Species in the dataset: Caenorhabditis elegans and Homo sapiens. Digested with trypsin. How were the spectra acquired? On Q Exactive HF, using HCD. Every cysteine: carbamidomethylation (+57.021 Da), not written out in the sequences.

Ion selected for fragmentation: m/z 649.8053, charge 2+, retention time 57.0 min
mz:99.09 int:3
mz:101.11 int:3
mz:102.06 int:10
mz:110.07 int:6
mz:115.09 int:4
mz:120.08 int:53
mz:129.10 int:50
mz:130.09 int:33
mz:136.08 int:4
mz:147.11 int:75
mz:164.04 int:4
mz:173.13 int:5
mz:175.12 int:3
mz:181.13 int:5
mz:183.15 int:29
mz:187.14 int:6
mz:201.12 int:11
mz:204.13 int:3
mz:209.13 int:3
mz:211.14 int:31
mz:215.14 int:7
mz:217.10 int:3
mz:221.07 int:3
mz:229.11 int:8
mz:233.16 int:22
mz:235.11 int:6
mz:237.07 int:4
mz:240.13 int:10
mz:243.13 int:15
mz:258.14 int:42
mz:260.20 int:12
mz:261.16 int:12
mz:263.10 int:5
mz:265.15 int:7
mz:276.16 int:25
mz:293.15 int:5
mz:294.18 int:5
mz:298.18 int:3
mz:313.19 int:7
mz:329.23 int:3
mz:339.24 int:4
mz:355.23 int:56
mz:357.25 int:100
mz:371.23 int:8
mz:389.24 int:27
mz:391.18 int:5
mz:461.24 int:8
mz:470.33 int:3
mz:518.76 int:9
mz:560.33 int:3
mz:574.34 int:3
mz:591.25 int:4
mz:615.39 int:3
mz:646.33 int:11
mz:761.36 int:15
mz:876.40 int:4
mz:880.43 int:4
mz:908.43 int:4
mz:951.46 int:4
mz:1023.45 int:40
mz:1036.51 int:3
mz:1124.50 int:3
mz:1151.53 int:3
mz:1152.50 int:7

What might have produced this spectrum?
FDDGRVAFDEK
How sure: 99%
Also possible: none in contention

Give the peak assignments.
- y1, 147.11
- y2, 276.16
- y3, 391.18
- y8(2+), 461.24
- y9, 1036.51
- y9(2+), 518.76
- y10, 1151.53
- b2, 263.10
- b5, 591.25
- b7, 761.36
- b8, 908.43
- b9, 1023.45
- b10, 1152.50
- y1-H2O, 129.10
- y1-NH3, 130.09
- y2-H2O, 258.14
- a2, 235.11
- a8, 880.43
- a10, 1124.50
- imm. K, 101.11
- imm. E, 102.06
- imm. F, 120.08

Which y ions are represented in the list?
y1, y2, y3, y8, y9 and y10.

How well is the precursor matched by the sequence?
The calculated value is m/z 649.8042, and the resulting error is +1.7 ppm.

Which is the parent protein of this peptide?
Protein disulfide-isomerase 2 (pdi-2, Q17770, Caenorhabditis elegans), residues 205 to 215.

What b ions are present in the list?
b2, b5, b7, b8, b9 and b10.